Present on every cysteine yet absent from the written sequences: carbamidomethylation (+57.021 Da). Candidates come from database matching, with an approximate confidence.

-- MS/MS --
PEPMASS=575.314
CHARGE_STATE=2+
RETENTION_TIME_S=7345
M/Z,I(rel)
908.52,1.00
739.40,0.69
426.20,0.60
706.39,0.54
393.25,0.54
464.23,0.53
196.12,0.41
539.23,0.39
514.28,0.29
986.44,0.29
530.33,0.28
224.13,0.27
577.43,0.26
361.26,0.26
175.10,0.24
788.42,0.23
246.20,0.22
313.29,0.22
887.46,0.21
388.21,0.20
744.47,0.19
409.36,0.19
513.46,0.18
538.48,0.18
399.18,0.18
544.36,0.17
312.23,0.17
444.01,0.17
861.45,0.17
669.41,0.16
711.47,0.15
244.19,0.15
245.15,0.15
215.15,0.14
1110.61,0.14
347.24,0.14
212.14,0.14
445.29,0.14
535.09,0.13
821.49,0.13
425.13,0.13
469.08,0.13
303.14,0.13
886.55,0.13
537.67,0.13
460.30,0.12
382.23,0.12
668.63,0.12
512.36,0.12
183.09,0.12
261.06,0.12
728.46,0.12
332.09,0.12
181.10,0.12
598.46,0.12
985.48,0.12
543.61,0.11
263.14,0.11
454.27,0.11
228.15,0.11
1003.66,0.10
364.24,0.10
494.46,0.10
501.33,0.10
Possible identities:
1. QISDELAFVK (prob. 99%)
Modifications: none; Molecular formula: C52H84N12O17; Bonds covered: 7 of 9; Neutral mass: 1148.613 Da
Peak assignments: 224.13 b2-H2O; 228.15 y2-H2O; 246.20 y2; 312.23 b3-NH3; 393.25 y3; 426.20 b4-H2O; 464.23 y4; 577.43 y5; 669.41 b6-NH3; 706.39 y6; 739.40 b7-H2O; 821.49 y7; 887.46 b8-NH3; 908.52 y8; 985.48 b9-H2O; 986.44 b9-NH3

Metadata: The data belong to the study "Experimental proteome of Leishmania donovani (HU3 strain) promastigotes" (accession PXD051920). Sample organism: Leishmania donovani. Experimental condition: strain: HU3; material: promastigote cells; time: mid-logarithmic growth phase; medium: RPMI with 10% fetal bovine serum and hemin. Peptides were produced with trypsin as the protease. Instrument of acquisition: LTQ Orbitrap Velos. Fragments were measured at unit resolution, so match them within 0.5 m/z.